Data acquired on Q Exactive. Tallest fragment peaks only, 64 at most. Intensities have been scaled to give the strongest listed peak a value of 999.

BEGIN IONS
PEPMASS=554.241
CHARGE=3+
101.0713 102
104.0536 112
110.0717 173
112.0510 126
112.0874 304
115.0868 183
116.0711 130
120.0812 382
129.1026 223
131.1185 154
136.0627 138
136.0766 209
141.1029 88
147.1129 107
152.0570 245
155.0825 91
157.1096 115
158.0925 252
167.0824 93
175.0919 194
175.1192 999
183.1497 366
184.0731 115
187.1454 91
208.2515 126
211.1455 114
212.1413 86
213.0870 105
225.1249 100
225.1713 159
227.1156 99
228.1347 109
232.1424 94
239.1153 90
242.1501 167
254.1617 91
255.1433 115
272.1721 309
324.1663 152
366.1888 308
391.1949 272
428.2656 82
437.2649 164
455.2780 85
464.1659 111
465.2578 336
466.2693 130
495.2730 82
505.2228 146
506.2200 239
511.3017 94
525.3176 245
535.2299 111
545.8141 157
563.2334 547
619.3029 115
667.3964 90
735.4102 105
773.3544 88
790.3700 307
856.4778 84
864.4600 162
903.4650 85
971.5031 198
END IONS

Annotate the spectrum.
y1 +R at 175.1192; y3 +SE at 391.1949; y4 +D at 506.2200; y5 +L at 619.3029; y7 +GN at 790.3700; y8 +L at 903.4650; y1-H2O at 157.1096; y1-NH3 at 158.0925; b4-H3PO4 at 464.1659; b5-H3PO4 at 563.2334; imm R-NH3 at 112.0874

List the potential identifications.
{"RGS[Phospho]T[Phospho]VPLGNLDSER": "99%"}